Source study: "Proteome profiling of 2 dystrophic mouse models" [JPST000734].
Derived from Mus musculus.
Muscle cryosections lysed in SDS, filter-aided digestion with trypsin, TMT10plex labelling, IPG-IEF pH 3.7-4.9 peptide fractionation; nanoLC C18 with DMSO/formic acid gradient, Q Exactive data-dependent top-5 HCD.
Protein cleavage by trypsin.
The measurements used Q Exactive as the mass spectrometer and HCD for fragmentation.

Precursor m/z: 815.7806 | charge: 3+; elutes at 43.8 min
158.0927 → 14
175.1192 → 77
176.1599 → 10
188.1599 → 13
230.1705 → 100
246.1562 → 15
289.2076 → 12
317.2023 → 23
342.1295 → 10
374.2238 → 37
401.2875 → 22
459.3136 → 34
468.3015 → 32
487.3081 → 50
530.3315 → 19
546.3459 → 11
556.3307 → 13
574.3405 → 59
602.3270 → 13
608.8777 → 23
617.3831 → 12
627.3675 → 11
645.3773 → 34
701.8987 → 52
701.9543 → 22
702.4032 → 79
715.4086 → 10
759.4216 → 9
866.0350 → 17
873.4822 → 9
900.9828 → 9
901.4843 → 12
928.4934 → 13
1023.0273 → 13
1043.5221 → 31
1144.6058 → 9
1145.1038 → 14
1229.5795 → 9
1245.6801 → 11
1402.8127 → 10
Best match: (+229.16)-SGLSAGPEN(+0.98)GELSK(+229.16)EELIR (99%)
Formula: C99[13C]8H179N25[15N]2O37; Precursor mass error: +1.4 ppm; Explained intensity: 77%; Cleavages seen: 12 of 18; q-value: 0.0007; Protein: Signal recognition particle receptor subunit alpha (Srpra, Q9DBG7); Taxon: Mus musculus; Neutral mass: 2444.320 Da
Labelled peaks: 175.1192 = y1, 401.2875 = y3, 530.3315 = y4, 608.8777 = y8^2, 1402.8127 = y10, 759.4216 = y11^2, 900.9828 = y14^2, 317.2023 = b1, 374.2238 = b2, 487.3081 = b3, 574.3405 = b4, 645.3773 = b5, 702.4032 = b6, 928.4934 = b8, 1043.5221 = b9, 1229.5795 = b11, 1023.0273 = b16^2, 158.0927 = y1-17, 556.3307 = b4-18, 627.3675 = b5-18, 289.2076 = a1, 459.3136 = a3, 546.3459 = a4, 617.3831 = a5, 342.1295 = int PEN(+0.98), 230.1705 = whole tag, 901.4843 = y14^2 13C